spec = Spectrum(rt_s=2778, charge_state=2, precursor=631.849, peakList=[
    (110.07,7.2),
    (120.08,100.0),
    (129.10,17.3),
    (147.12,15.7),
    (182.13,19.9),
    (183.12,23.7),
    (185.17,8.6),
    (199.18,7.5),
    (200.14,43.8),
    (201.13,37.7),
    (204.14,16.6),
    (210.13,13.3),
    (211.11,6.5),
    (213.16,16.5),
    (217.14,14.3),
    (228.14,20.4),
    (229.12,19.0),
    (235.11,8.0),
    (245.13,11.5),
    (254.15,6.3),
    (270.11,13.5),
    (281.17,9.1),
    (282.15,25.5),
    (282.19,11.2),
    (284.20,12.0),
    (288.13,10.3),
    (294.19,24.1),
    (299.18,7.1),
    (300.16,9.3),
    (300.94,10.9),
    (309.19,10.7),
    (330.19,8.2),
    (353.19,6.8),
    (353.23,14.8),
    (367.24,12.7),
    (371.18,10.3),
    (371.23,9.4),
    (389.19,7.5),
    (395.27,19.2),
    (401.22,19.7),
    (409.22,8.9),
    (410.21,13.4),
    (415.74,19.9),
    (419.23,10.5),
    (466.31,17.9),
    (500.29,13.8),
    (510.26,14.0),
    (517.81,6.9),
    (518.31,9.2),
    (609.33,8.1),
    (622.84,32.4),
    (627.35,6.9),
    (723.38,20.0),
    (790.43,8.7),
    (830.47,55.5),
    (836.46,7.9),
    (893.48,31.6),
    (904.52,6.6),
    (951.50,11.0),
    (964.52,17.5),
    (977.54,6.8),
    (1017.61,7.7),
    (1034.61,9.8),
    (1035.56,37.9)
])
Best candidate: QVAAGLNVTDFK (high, 99%)
Formula: C56H91N15O18
Share of listed intensity explained: 53%
From protein: Aldoketomutase (gloA, A0A4R9CNC2)
Location: 90-101
Observed mass: 1261.683 Da
Order not shown by the fragments: Q1-V2
Explained peaks:
* 120.08 = immonium F
* 129.10 = y1-H2O
* 147.12 = y1
* 183.12 = int(VT-H2O)
* 200.14 = a2
* 201.13 = int(VT)
* 210.13 = b2-H2O
* 211.11 = b2-NH3
* 228.14 = b2
* 281.17 = b3-H2O
* 282.15 = b3-NH3
* 294.19 = y2
* 299.18 = b3
* 353.19 = b4-NH3
* 409.22 = y3
* 410.21 = b5-NH3
* 510.26 = y4
* 609.33 = y5
* 622.84 = precursor-H2O^2
* 723.38 = y6
* 836.46 = y7
* 893.48 = y8
* 951.50 = b10-H2O
* 964.52 = y9
* 1035.56 = y10

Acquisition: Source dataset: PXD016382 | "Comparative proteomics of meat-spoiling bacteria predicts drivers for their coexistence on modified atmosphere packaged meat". Sample details: material: bacterial cells; medium: meat simulation medium; time: exponential growth phase. The peptides come from proteins digested with trypsin. Spectra from Q Exactive HF-X, fragmentation method HCD.